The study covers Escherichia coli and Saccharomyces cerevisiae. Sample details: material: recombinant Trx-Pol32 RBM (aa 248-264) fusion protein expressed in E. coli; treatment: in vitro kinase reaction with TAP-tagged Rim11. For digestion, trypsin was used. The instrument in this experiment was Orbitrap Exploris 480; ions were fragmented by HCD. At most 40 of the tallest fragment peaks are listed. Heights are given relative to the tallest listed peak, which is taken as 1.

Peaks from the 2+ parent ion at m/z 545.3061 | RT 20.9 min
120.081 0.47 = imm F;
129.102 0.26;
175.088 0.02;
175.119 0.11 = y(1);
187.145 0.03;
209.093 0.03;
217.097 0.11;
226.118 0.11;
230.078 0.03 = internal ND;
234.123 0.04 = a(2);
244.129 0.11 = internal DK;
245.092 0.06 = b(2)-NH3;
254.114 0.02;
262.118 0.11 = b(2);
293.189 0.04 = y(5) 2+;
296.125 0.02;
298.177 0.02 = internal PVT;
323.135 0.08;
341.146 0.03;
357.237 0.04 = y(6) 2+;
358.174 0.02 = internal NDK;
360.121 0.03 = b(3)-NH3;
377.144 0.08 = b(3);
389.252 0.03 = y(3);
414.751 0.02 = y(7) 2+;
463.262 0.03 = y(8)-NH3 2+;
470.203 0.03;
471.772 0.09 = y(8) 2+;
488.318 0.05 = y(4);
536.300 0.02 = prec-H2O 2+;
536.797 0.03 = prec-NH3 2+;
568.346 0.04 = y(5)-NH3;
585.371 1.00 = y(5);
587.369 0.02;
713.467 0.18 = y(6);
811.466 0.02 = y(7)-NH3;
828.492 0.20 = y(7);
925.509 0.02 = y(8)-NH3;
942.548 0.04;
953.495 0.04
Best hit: FNDKPVTLR, secure
Formula: C49H80N14O14
Bonds covered: 7 of 8
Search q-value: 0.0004
Precursor neutral mass: 1088.598 Da